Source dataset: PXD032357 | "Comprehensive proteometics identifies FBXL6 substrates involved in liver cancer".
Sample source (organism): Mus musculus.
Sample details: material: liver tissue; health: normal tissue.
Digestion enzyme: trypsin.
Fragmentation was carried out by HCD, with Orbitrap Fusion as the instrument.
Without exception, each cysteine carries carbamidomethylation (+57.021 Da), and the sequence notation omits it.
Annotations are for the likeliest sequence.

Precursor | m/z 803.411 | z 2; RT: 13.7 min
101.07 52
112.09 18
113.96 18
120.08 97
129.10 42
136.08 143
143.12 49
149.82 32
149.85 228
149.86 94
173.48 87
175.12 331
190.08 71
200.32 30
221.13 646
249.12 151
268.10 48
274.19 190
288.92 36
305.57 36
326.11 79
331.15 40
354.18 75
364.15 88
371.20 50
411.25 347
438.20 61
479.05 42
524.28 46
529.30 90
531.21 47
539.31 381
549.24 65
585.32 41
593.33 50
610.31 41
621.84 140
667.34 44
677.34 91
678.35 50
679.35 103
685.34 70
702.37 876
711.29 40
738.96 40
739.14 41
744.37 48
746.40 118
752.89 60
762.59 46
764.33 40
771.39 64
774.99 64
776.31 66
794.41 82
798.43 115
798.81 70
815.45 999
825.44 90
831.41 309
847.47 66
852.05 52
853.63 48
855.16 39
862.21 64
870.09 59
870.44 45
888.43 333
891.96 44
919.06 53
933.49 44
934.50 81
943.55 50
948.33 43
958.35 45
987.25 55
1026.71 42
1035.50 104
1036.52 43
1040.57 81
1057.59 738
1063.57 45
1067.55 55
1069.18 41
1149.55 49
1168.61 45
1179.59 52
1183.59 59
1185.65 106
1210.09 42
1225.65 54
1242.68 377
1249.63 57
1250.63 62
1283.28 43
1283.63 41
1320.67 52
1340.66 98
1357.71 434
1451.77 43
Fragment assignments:
  175.12 y1
  274.19 y2
  411.25 y3
  539.31 y4
  702.37 y5
  815.45 y6
  1057.59 y7
  529.30 y7++
  1185.65 y8
  593.33 y8++
  1242.68 y9
  621.84 y9++
  1357.71 y10
  679.35 y10++
  752.89 y11++
  249.12 b2
  364.15 b3
  549.24 b5
  685.34 y5-NH3
  798.43 y6-NH3
  1040.57 y7-NH3
  1168.61 y8-NH3
  1225.65 y9-NH3
  1340.66 y10-NH3
  744.37 y11-NH3++
  531.21 b5-H2O
  221.13 a2
  794.41 parent-H2O++
  371.20 int(QK(gg))
  101.07 Imm-Q
  112.09 Imm-R-NH3
  120.08 Imm-F
  136.08 Imm-Y
Proposed peptides: {"TFDGQK(gg)LYQHVR": "99%"}
Elemental formula: C71H108N22O21 | Monoisotopic mass: 1604.8059 Da | Intensity explained: 62% | Protein match: Long-chain fatty acid transport protein 5 (Slc27a5, Q4LDG0) | Position in protein: 605-616 | Species: Mus musculus | Residues whose order the peaks leave open: none